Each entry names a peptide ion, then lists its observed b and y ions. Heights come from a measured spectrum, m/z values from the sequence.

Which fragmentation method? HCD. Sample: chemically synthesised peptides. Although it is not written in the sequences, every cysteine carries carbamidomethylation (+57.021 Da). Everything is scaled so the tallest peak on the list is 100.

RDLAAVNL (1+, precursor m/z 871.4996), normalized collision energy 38
246.145 37 y2
272.135 100 b2
385.219 28 b3
456.257 16 b4
527.294 49 b5
626.362 49 b6
740.405 37 b7

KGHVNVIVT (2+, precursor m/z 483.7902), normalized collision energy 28
110.071 7 imm(H)
120.066 23 y1
186.124 3 b2
219.134 36 y2
318.185 32 b6(2+)
374.727 50 b7(2+)
422.251 7 b4
424.261 18 b8(2+)
536.294 6 b5
635.362 73 b6
748.446 100 b7
847.515 25 b8

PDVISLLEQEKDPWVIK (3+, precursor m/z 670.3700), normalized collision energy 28
147.113 21 y1
213.087 100 b2
260.197 30 y2
312.155 81 b3
359.265 7 y3
425.239 16 b4
443.263 6 y7(2+)
512.271 7 b5
571.814 3 y9(2+)
625.356 7 b6
636.335 12 y10(2+)
642.397 84 y5
684.356 21 b12(2+)
692.877 19 y11(2+)
732.883 3 b13(2+)
738.440 6 b7
749.419 15 y12(2+)
757.424 12 y6
792.935 81 y13(2+)
825.922 4 b14(2+)
849.477 69 y14(2+)
867.482 4 b8
875.457 4 b15(2+)
885.519 10 y7
899.011 49 y15(2+)
956.525 54 y16(2+)
995.541 1 b9
1014.562 9 y8
1124.583 3 b10
1142.620 7 y9
1271.663 15 y10
1367.705 3 b12
1384.747 4 y11

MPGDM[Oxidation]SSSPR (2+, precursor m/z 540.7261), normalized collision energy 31
175.119 2 y1
229.101 3 b2
272.172 3 y2
286.122 2 b3
359.204 2 y3
401.149 2 b4
446.236 3 y4
475.206 100 y9(2+)
533.268 7 y5
680.303 5 y6
795.330 3 y7
852.352 16 y8
949.404 14 y9

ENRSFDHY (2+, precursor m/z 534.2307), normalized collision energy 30
182.081 9 y1
319.140 29 y2
400.194 4 b3
412.688 3 y6(2+)
434.167 6 y3
443.694 91 b7(2+)
469.709 23 y7(2+)
581.235 3 y4
634.294 9 b5
668.267 5 y5
749.321 100 b6
886.380 13 b7

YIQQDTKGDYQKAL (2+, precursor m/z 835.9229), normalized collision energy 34
132.102 8 y1
203.139 14 y2
277.155 90 b2
331.234 100 y3
405.213 66 b3
459.293 9 y4
533.272 11 b4
606.780 4 b10(2+)
622.356 14 y5
648.299 19 b5
697.849 14 y12(2+)
737.383 6 y6
749.346 10 b6
770.376 33 b13(2+)
794.404 26 y7
877.441 5 b7
922.499 14 y8
934.463 5 b8
1023.547 29 y9
1049.490 37 b9
1138.574 27 y10
1212.553 20 b10
1266.632 26 y11
1340.612 24 b11
1394.691 20 y12

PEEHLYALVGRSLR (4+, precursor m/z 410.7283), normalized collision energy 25
175.119 2 y1
227.103 2 b2
247.106 10 b4(2+)
294.682 1 y5(2+)
303.648 7 b5(2+)
344.217 5 y6(2+)
345.542 2 y9(3+)
356.145 3 b3
383.236 4 y10(3+)
385.179 4 b6(2+)
400.759 17 y7(2+)
420.698 3 b7(2+)
428.923 10 y11(3+)
436.277 72 y8(2+)
471.937 5 y12(3+)
493.204 32 b4
514.951 18 y13(3+)
517.809 100 y9(2+)
574.351 21 y10(2+)
606.288 10 b5
642.880 3 y11(2+)

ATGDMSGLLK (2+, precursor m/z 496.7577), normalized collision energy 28
147.113 7 y1
173.092 32 b2
260.197 7 y2
345.140 3 b4
373.281 1 y3
430.302 6 y4
461.239 14 y9(2+)
517.334 17 y5
648.375 21 y6
763.402 15 y7
820.423 100 y8
921.471 9 y9

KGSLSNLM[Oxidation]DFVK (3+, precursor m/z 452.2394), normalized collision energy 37
147.113 100 y1
186.124 21 b2
197.128 8 y3(2+)
237.140 7 b5(2+)
246.181 52 y2
273.156 25 b3
384.702 4 y6(2+)
386.240 68 b4
393.250 38 y3
473.272 26 b5
508.277 74 y4
555.268 3 b10(2+)
587.315 71 b6
655.312 49 y5
700.399 19 b7
768.396 10 y6
882.439 5 y7
962.461 5 b9

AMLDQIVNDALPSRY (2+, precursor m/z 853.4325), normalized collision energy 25
203.085 8 b2
316.169 4 b3
338.182 2 y2
425.214 2 y3
431.196 4 b4
522.267 100 y4
559.254 8 b5
635.351 10 y5
638.338 1 y11(2+)
672.339 11 b6
706.388 5 y6
752.394 2 y13(2+)
762.896 2 b14(2+)
771.407 5 b7
821.415 4 y7
885.450 1 b8
935.458 12 y8
1000.477 2 b9
1034.526 18 y9
1071.514 6 b10
1147.611 6 y10
1184.598 10 b11
1275.669 2 y11
1390.696 3 y12

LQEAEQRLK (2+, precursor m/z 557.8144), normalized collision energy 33
147.113 20 y1
242.150 30 b2
260.197 3 y2
371.193 8 b3
437.243 4 y7(2+)
501.272 12 y8(2+)
544.357 21 y4
673.399 14 y5
744.436 41 y6
873.479 100 y7
1001.537 12 y8